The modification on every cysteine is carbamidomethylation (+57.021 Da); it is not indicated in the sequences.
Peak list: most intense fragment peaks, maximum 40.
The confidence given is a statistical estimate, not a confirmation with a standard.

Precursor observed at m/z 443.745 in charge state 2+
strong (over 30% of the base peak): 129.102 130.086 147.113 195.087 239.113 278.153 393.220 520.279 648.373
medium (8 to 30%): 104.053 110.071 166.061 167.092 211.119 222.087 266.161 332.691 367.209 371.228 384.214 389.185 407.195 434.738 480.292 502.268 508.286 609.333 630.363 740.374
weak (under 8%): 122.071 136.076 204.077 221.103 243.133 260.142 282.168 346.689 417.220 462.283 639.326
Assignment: THKLEMK - 99%
Modifications: none | Calculated mass: 885.4742 Da | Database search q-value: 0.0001 | Observed mass: 885.475 Da | Residues the ladder does not order: none
Peak labels: 104.053 immonium M, 110.071 immonium H, 129.102 y1-H2O+, 130.086 y1-NH3+, 147.113 y1+, 211.119 a2+, 221.103 b2-H2O+, 239.113 b2+, 243.133 int. LE, 260.142 y2-H2O+, 266.161 int. HK, 278.153 y2+, 367.209 b3+, 371.228 int. KLE, 384.214 y6-H2O++, 389.185 y3-H2O+, 393.220 y6++, 407.195 y3+, 434.738 precursor-H2O++, 462.283 b4-H2O+, 480.292 b4+, 502.268 y4-H2O+, 508.286 int. HKLE, 520.279 y4+, 609.333 b5+, 630.363 y5-H2O+, 648.373 y5+, 740.374 b6+

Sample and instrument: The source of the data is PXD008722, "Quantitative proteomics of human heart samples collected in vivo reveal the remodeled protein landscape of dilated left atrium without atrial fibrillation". Material from Homo sapiens was analysed. The protease used was trypsin. The mass spectrometer used was Q Exactive, with HCD as the fragmentation method.